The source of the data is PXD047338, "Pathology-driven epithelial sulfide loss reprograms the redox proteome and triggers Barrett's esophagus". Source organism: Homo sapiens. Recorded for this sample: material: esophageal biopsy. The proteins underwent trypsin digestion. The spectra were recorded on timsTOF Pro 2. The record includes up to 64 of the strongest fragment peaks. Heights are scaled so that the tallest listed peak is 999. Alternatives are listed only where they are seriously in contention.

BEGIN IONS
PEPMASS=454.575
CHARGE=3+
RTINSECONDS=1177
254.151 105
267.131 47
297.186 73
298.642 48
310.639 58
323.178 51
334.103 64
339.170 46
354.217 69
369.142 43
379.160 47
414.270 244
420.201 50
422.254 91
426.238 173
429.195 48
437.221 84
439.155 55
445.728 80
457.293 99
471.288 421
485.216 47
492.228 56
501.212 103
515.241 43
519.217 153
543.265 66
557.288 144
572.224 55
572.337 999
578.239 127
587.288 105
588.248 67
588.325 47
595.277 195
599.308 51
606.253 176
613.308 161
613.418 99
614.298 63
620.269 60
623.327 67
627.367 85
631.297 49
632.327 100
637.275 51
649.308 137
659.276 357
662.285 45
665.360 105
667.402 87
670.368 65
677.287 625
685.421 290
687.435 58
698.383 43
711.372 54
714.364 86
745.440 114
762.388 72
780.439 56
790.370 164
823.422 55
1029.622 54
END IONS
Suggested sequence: GEM(ox)KGSAITGPVAK (99%)
Modified residues: oxidation on M3 | Elemental formula: C57H100N16O20S | Theoretical neutral mass: 1360.7021 Da | Intensity explained: 52% | Cleavages seen: 8 of 13 | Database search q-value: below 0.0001 | Protein match: Large ribosomal subunit protein uL14 (RPL23, P62829) | Residues: 110-123 | Observed mass: 1360.703 Da | Order taken from the database: G1-E2, K4-G5, P11-K14
Peak annotations: 414.270 y4, 471.288 y5, 572.337 y6, 685.421 y7, 422.254 y9^2+, 588.325 y12^2+, 334.103 b3, 519.217 b5, 606.253 b6, 677.287 b7, 790.370 b8, 667.402 y7-H2O, 501.212 b5-H2O, 588.248 b6-H2O, 659.276 b7-H2O, 599.308 b13-H2O^2+